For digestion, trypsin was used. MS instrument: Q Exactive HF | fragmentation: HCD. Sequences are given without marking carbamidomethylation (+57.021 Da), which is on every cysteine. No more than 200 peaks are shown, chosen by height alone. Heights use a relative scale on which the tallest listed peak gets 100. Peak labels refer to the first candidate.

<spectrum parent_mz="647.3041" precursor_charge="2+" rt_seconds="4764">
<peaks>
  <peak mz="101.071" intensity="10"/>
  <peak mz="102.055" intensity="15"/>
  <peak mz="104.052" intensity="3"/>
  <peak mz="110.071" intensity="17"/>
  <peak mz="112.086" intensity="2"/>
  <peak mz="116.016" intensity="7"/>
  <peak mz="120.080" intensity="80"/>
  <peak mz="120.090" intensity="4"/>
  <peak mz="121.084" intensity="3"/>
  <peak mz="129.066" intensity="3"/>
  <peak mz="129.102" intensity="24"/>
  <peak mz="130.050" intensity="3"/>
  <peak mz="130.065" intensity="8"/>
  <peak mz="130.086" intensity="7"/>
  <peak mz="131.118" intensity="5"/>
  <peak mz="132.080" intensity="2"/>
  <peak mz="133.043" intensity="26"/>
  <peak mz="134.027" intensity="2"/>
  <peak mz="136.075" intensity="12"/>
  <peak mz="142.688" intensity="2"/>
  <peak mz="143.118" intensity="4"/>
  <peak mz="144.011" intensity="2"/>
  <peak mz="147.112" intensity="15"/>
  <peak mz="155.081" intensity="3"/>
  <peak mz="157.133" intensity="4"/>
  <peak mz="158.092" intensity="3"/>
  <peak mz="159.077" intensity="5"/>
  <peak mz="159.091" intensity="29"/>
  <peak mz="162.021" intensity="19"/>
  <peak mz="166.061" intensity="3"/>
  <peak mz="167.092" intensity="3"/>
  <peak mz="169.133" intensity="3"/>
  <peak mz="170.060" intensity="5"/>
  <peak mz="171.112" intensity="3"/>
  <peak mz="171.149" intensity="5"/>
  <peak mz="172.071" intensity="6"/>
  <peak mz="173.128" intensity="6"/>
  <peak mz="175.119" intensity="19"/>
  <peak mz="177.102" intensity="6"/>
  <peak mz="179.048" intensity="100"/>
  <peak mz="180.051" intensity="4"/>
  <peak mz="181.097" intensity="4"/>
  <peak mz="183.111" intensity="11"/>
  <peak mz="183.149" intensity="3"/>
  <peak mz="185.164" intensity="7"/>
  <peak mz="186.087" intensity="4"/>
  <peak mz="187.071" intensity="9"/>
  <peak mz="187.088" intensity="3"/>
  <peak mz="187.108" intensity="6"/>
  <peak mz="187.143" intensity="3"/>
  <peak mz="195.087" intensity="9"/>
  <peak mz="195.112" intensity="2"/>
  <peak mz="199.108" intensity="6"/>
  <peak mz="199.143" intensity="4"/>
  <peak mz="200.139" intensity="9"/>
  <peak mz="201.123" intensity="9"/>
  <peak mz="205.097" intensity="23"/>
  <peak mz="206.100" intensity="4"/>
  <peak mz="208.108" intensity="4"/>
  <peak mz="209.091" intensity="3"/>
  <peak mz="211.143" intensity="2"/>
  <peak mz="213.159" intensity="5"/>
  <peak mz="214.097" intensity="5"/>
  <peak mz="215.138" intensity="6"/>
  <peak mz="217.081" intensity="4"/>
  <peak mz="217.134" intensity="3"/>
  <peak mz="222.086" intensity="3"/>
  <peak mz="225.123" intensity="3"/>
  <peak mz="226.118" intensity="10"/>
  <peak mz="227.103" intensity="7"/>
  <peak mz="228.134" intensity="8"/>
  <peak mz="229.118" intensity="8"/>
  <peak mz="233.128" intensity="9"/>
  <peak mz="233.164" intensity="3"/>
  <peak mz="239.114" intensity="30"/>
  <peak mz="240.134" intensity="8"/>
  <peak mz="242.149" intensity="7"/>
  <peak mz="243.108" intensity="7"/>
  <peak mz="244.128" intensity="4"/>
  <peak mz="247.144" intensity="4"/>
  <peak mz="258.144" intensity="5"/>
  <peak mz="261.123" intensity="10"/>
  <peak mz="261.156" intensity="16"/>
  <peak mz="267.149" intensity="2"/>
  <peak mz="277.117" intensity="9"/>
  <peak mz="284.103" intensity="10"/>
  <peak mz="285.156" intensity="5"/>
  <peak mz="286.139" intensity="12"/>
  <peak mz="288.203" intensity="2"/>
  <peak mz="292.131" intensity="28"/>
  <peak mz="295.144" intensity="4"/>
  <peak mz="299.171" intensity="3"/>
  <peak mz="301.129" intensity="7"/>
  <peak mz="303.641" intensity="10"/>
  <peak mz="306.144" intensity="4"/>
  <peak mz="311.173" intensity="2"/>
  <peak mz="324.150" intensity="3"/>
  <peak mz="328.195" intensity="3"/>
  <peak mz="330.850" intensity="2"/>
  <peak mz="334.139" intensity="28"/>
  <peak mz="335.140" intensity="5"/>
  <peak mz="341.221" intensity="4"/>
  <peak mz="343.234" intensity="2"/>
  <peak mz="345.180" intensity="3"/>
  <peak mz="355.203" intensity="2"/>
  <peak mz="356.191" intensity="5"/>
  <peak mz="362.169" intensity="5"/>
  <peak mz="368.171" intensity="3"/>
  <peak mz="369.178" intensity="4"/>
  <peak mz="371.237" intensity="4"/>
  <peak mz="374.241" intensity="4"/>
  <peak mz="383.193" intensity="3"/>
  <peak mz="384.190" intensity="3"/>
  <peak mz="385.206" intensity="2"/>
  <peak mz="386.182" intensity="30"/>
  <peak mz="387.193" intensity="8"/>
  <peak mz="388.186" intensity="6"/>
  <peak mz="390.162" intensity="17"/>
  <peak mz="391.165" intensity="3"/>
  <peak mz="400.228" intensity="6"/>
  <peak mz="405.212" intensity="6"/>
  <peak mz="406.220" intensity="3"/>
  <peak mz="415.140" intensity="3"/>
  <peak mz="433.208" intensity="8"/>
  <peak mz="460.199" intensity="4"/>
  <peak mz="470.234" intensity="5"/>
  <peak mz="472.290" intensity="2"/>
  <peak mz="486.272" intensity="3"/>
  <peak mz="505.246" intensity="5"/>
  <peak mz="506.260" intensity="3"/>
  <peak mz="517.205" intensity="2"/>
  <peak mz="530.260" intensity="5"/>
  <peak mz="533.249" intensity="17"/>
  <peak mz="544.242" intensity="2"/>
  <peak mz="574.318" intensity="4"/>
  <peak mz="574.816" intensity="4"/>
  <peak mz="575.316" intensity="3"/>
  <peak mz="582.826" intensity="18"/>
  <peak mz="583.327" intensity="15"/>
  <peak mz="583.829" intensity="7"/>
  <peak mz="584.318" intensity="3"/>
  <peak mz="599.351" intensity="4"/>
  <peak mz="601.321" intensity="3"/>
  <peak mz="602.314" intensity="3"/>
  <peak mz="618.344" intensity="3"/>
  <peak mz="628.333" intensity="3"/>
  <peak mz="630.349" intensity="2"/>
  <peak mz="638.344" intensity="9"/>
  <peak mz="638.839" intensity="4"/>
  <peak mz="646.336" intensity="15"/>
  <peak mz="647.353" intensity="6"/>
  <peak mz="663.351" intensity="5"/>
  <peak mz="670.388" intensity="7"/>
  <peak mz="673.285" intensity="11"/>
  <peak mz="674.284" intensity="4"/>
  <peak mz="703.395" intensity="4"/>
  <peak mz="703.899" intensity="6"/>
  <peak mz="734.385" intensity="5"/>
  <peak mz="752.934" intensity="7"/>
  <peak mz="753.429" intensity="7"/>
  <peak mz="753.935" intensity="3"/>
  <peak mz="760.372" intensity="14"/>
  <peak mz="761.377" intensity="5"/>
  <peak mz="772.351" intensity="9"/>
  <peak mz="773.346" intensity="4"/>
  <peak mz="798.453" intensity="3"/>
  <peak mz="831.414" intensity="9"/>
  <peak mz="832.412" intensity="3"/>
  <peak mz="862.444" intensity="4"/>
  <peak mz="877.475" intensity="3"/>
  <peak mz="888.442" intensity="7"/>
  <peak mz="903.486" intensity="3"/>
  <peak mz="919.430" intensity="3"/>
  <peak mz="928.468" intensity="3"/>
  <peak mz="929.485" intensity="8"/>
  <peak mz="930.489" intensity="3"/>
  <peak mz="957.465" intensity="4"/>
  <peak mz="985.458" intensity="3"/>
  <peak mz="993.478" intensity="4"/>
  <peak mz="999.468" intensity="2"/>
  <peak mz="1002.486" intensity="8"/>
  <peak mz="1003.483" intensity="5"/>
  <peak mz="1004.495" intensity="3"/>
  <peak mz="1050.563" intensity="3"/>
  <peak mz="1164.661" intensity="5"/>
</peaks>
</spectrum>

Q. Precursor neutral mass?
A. M = (m/z − 1.00728) × 2 = 1292.594 Da.

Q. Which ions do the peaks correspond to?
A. 179.048 y1 +C, 292.131 y2 +L, 239.114 b2 +TH, 386.182 b3 +F, 533.249 b4 +F, 760.372 b6 +LN, 831.414 b7 +A, 888.442 b8 +G, 1002.486 b9 +N, 517.205 y5-NH3, 368.171 b3-H2O, 985.458 b9-NH3, 243.108 internal NAG, 285.156 internal GNL, 299.171 internal LNA, 356.191 internal LNAG, 110.071 Imm-H, 120.080 Imm-F, 133.043 Imm-C(cam), 121.084 Imm-F+i, 180.051 y1+i, 761.377 b6+i, 832.412 b7+i, 1003.483 b9+i, 1004.495 b9+2i

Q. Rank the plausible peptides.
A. THFFLNAGNLC [0.99]

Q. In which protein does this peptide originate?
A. Sorting and assembly machinery component 50 homolog (SAMM50, Q9Y512, Homo sapiens), residues 393 to 403.

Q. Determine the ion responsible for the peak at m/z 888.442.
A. The annotation at m/z 888.442 is b8, which stands for the first 8 residues (THFFLNAG), charge 1+.

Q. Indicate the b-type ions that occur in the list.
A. b2, b3, b4, b6, b7, b8 and b9.